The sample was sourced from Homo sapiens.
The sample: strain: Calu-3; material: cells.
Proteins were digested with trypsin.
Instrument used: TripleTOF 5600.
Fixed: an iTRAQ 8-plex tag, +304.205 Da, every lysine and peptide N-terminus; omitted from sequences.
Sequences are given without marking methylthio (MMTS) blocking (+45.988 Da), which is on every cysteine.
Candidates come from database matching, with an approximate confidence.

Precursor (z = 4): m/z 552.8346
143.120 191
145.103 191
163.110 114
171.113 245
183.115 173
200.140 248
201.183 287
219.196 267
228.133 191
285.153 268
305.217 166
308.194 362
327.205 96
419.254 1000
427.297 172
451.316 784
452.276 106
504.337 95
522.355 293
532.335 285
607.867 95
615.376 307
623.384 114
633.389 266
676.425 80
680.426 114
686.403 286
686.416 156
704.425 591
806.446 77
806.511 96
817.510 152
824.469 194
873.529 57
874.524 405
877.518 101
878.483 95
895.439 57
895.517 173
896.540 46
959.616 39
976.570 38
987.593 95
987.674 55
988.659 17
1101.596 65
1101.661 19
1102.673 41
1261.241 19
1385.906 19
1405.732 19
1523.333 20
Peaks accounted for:
m/z 451.316: y1
m/z 522.355: y2
m/z 680.426: y4
m/z 824.469: y6
m/z 895.517: y7
m/z 419.254: b1
m/z 532.335: b2
m/z 633.389: b3
m/z 704.425: b4
m/z 817.510: b5
m/z 874.524: b6
m/z 1101.661: b8
m/z 877.518: y7-H2O
m/z 878.483: y7-NH3
m/z 976.570: y8-H2O
m/z 615.376: b3-H2O
m/z 686.416: b4-H2O
m/z 504.337: a2
m/z 171.113: internal LG
m/z 200.140: internal LN-CO
m/z 228.133: internal LN
m/z 327.205: internal NLV
Plausible peptides:
  NLTALGLNLVASGGTAK, probability 0.99
PTMs: only the fixed ones
Chemical formula: C83[13C]14H170N26[15N]2O29
Monoisotopic mass: 2207.3099 Da
Mass error: -0.3 ppm
Explained intensity: 62%
Backbone bonds with an ion: 12 of 16
Protein: Bifunctional purine biosynthesis protein ATIC (ATIC, P31939)
Observed mass: 2207.309 Da